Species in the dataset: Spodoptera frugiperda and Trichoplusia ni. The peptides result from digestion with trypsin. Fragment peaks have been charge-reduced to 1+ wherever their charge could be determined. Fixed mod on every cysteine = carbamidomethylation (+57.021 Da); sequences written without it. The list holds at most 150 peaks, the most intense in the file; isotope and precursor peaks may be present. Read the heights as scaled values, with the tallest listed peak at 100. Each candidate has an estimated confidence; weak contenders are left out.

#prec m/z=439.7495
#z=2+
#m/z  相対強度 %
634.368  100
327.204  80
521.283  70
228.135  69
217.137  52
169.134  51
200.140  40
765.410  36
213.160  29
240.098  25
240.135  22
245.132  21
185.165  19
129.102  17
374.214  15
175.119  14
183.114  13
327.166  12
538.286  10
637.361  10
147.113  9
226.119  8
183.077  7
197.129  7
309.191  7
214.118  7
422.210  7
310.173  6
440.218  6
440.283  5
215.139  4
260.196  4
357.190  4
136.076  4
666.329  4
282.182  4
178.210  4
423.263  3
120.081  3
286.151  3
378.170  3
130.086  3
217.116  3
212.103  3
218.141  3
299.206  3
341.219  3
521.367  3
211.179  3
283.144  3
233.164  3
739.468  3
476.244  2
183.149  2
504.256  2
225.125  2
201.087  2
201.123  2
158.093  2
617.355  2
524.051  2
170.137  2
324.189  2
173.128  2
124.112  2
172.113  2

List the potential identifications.
LMIFAQR (prob. 95%)

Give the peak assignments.
- imm(F), 120.081
- y1-NH3, 158.093
- y1, 175.119
- a2, 217.137
- a2 M+1, 218.141
- b2, 245.132
- y2-NH3, 286.151
- y3-NH3, 357.190
- y3, 374.214
- y4-NH3, 504.256
- y4, 521.283
- y5, 634.368
- y6, 765.410

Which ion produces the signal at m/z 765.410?
For m/z 765.410, the assignment is y6: the last 6 residues (MIFAQR), charge 1+.

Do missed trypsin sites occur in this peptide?
It has none.

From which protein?
Protein claret segregational (LOC118267109, A0A2H1WLZ7, Spodoptera frugiperda), residues 481 to 487; it is shared, with other genes numbering 1.